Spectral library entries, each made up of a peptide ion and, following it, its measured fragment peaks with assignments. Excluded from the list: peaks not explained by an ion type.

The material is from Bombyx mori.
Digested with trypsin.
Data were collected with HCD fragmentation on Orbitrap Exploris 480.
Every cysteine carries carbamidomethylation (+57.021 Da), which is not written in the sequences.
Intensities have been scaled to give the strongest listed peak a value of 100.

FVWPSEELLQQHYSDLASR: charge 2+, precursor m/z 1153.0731
159.093	100	W immonium
175.120	15	y1
185.093	3	PS internal
219.151	22	a2
247.145	16	b2
251.105	2	YS internal
262.153	7	y2
296.126	5	PSE-H2O internal
314.137	7	PSE internal
333.191	8	y3
346.126	2	SEE internal
371.174	3	WPS internal
433.227	6	b3
443.180	15	PSEE internal
446.275	25	y4
530.279	4	b4
556.266	13	PSEEL internal
561.307	4	y5
648.336	17	y6
669.352	7	PSEELL internal
715.884	2	y12²⁺
780.403	3	y13²⁺
811.401	21	y7
844.927	2	y14²⁺
888.439	4	y15²⁺
927.960	5	y16-H2O²⁺
928.455	10	y16-NH3²⁺
936.965	57	y16²⁺
948.460	33	y8
1021.493	12	y17-NH3²⁺
1030.008	30	y17²⁺
1058.512	3	y9-H2O
1059.496	6	y9-NH3
1076.520	25	y9
1101.564	2	b9
1144.554	4	prec-NH3²⁺
1186.577	2	y10-H2O
1187.550	7	y10-NH3
1204.581	32	y10
1317.665	27	y11
1357.692	3	b11
1430.747	15	y12
1494.742	2	b12
1559.788	11	y13
1688.835	6	y14
1775.879	12	y15
1854.928	3	y16-H2O
1855.904	5	y16-NH3
1859.872	2	b15
1872.931	59	y16
2059.012	4	y17
P(correct): 0.99

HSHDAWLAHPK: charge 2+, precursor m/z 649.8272
147.114	25	y1
159.093	4	W immonium
181.110	3	AH-CO internal
197.105	13	a2
207.090	5	b2-H2O
209.104	4	AH internal
225.100	60	b2
226.157	21	y2-H2O
235.121	9	HP internal
244.167	100	y2
253.095	7	HD internal
322.191	4	LAH internal
324.132	4	HDA internal
340.127	5	SHD internal
344.149	3	b3-H2O
362.160	2	b3
363.217	5	y3-H2O
373.153	3	DAW internal
381.227	13	y3
411.165	4	SHDA internal
452.268	5	y4
459.175	3	b4-H2O
459.720	2	b8²⁺
477.186	8	b4
486.240	2	DAWL internal
508.270	3	WLAH internal
520.232	2	a5
528.250	3	b9²⁺
530.212	2	b5-H2O
537.782	7	y9²⁺
548.225	7	b5
565.350	5	y5
581.300	6	y10²⁺
640.823	10	prec-H2O²⁺
706.309	6	a6
716.294	4	b6-H2O
734.305	11	b6
751.437	5	y6
819.397	4	a7
822.469	11	y7
829.384	5	b7-H2O
847.390	11	b7
890.435	8	a8
900.419	12	b8-H2O
918.429	35	b8
937.496	15	y8
1027.493	9	a9
1037.476	5	b9-H2O
1055.487	11	b9
1074.556	17	y9
1161.589	9	y10
P(correct): 0.99